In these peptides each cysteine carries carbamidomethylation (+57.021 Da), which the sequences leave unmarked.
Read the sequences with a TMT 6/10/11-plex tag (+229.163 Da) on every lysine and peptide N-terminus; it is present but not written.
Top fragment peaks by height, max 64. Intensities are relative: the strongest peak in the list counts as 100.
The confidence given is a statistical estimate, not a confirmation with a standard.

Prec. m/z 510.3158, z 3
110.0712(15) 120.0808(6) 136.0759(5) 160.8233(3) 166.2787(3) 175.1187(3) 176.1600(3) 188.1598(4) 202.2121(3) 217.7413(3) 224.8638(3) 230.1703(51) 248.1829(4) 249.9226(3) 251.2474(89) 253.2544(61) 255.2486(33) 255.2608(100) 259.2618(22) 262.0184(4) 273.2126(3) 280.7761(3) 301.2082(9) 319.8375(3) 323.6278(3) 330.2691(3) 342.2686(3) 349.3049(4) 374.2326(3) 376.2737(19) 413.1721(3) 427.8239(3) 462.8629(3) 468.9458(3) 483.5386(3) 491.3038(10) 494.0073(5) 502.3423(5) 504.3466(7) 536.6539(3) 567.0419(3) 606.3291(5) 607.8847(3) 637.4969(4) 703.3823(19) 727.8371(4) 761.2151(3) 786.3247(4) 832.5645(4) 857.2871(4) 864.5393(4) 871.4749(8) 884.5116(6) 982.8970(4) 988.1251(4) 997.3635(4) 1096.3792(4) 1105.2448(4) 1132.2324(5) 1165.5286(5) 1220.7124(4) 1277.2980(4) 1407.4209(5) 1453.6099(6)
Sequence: AKPAPDDK
Reliability: highly likely, 90%
Molecular formula: C60[13C]12H120N13[15N]3O19 | Theoretical neutral mass: 1527.9229 Da | Error: +1.7 ppm | Intensity explained: 20% | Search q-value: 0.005 | Precursor neutral mass: 1527.926 Da | Order not shown by the fragments: P3-A4
Matched peaks: 230.1703 tag ion, 376.2737 y1, 703.3823 y4, 491.3038 y2, 301.2082 b1, 871.4749 y6, 606.3291 y3, 273.2126 a1

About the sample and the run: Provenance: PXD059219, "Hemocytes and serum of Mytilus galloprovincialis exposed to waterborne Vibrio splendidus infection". The sample material stems from Mytilus galloprovincialis. Recorded for this sample: run type: fraction series; material: hemocytes; tmt mix: 5 control and 5 Vibrio splendidus infected pools; fraction: high pH fraction 5. Digested with trypsin. Instrument: LTQ Orbitrap Elite.